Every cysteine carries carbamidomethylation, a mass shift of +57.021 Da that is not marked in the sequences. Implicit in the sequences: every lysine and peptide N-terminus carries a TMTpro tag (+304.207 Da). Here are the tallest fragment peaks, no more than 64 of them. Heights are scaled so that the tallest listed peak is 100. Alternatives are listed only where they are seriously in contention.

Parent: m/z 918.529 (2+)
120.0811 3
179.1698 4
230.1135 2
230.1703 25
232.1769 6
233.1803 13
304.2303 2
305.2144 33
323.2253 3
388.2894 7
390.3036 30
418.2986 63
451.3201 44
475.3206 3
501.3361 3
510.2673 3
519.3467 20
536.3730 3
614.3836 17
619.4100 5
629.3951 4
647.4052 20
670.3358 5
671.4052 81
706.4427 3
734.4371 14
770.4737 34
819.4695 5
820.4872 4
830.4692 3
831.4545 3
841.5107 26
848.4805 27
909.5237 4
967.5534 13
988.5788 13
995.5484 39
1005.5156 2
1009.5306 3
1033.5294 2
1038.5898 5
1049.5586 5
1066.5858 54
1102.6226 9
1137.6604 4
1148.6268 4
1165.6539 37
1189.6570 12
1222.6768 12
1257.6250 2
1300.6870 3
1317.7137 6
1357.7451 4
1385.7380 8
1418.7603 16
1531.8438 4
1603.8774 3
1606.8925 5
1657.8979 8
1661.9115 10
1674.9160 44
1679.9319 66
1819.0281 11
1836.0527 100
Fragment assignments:
451.3201,y1 +K
614.3836,y2 +Y
671.4052,y3 +G
770.4737,y4 +V
841.5107,y5 +A
988.5788,y6 +F
1102.6226,y7 +N
1189.6570,y8 +S
1317.7137,y9 +Q
1418.7603,y10 +T
418.2986,b1 +I
519.3467,b2 +T
647.4052,b3 +Q
734.4371,b4 +S
848.4805,b5 +N
995.5484,b6 +F
1066.5858,b7 +A
1165.6539,b8 +V
1222.6768,b9 +G
1385.7380,b10 +Y
1300.6870,y9-NH3
501.3361,b2-H2O
629.3951,b3-H2O
830.4692,b5-H2O
831.4545,b5-NH3
1049.5586,b7-NH3
1148.6268,b8-NH3
390.3036,a1
619.4100,a3
706.4427,a4
820.4872,a5
967.5534,a6
1038.5898,a7
1137.6604,a8
1357.7451,a10
909.5237,precursor-H2O++
1836.0527,precursor
230.1135,internal TQ
120.0811,F immonium
305.2144,cleaved tag
Hits:
#1 ITQSNFAVGYK [firm, 99%]
Explained intensity: 77%
Bond coverage: 10 of 10
Source protein: Non-selective voltage-gated ion channel VDAC1 (VDAC1, A0A9F2W7P8)
Organism: Python bivittatus

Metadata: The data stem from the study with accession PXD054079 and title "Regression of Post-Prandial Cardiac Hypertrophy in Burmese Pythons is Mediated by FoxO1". Species: Python bivittatus. Cleaved with trypsin. The spectra were recorded on Q Exactive HF-X. These are deconvoluted peaks, so an ion of higher charge, the precursor included, can appear at its 1+ m/z.